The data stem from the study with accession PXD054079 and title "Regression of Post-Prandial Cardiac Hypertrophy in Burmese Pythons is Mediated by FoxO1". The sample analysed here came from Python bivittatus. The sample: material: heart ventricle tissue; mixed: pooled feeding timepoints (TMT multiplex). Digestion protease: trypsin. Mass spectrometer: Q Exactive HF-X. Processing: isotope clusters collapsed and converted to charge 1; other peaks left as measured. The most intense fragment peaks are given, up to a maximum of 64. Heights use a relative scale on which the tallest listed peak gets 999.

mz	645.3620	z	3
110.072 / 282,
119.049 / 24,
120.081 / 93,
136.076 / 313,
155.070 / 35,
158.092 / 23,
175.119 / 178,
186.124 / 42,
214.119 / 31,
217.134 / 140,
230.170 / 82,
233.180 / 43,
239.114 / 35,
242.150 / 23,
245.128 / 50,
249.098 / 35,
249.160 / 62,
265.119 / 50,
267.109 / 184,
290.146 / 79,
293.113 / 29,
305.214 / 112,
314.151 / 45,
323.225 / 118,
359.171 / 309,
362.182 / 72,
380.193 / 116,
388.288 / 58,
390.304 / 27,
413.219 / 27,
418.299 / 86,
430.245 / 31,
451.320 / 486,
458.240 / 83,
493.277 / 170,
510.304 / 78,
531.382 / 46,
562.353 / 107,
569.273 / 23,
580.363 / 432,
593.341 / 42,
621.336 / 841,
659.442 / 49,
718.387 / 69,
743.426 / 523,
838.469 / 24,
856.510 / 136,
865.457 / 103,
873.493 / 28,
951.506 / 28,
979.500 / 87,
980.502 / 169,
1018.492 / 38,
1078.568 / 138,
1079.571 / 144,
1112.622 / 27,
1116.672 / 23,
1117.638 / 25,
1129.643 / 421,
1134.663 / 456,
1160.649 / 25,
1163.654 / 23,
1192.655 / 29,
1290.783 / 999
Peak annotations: 451.320 = y1 | 580.363 = y2 | 743.426 = y3 | 856.510 = y4 | 267.109 = b2 | 380.193 = b3 | 493.277 = b4 | 621.336 = b5 | 718.387 = b6 | 865.457 = b7 | 979.500 = b8 | 1078.568 = b9 | 562.353 = y2-H2O | 249.098 = b2-H2O | 362.182 = b3-H2O | 239.114 = a2 | 593.341 = a5 | 951.506 = a8 | 186.124 = internal-NV-CO | 214.119 = internal-NV | 217.134 = internal-PF-CO | 242.150 = internal-LQ | 245.128 = internal-PF | 265.119 = internal-YE-CO | 293.113 = internal-YE | 359.171 = internal-PFN | 458.240 = internal-PFNV | 110.072 = H immonium | 120.081 = F immonium | 136.076 = Y immonium | 305.214 = whole tag | 1079.571 = b9 isotope
Top candidate: HELLQPFNVLYEK[TMTpro]
Est. probability: 99%
Elemental formula: C85[13C]7H141N19[15N]2O24 | Theoretical neutral mass: 1933.0634 Da | Precursor mass error: +0.4 ppm | Share of listed intensity explained: 61% | Cleavages seen: 11 of 12 | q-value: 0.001 | Neutral mass: 1933.064 Da